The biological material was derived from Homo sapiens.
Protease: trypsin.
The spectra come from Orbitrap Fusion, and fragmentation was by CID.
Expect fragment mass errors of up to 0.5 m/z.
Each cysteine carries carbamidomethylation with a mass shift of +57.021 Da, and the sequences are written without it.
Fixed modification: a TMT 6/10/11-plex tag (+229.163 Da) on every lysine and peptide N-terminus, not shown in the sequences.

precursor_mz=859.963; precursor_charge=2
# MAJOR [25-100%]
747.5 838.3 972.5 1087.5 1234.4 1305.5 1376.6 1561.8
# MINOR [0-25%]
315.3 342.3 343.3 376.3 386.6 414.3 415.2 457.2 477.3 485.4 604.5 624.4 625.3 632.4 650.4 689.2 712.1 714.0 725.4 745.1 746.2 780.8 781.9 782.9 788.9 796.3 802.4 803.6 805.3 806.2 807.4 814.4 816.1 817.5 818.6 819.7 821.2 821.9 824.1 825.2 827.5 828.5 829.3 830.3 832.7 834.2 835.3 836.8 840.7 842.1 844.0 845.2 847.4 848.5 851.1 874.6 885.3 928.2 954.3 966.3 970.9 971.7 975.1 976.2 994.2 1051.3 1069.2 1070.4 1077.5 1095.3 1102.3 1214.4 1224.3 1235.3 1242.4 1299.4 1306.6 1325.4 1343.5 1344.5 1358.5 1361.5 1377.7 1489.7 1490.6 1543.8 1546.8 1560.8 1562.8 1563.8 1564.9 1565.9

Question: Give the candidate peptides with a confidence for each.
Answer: IAAFDSCTFTK (confident, 99%)

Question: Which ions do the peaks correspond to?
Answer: 315.3 (a1); 343.3 (b1); 376.3 (y1); 414.3 (b2); 415.2 (b2 13C); 477.3 (y2); 485.4 (b3); 604.5 (a4); 624.4 (y3); 625.3 (y3 13C); 632.4 (b4); 725.4 (y4); 747.5 (b5); 834.2 (b6); 835.3 (b6 13C); 851.1 (precursor-H2O^2); 885.3 (y5); 972.5 (y6); 1077.5 (b8-H2O); 1087.5 (y7); 1234.4 (y8); 1235.3 (y8 13C); 1305.5 (y9); 1306.6 (y9 13C); 1343.5 (b10); 1344.5 (b10 13C); 1376.6 (y10); 1377.7 (y10 13C)